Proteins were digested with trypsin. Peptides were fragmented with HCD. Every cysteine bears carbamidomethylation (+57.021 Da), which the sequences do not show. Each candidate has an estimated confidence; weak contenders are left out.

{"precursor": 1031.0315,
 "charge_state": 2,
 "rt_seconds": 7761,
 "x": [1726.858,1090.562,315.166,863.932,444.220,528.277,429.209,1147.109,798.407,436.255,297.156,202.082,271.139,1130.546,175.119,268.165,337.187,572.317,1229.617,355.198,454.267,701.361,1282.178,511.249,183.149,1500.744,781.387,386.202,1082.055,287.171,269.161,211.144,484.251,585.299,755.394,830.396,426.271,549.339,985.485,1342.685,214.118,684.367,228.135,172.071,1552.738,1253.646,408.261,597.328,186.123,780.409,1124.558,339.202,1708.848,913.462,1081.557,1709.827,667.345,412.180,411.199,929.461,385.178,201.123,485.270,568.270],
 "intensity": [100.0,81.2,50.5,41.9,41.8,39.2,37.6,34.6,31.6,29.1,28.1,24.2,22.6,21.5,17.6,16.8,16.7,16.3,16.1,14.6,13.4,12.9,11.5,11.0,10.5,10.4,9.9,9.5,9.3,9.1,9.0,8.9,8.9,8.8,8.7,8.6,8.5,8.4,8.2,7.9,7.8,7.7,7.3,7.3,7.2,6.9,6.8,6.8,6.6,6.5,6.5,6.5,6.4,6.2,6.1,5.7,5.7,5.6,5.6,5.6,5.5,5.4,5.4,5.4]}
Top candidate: VPANEIEAISSPLM[+15.9949]GIFEK
Certainty: 60%
Measured neutral mass: 2060.048 Da
Interpreted peaks: 268.165 b_3+, 511.249 b_5+, 1124.558 y_10+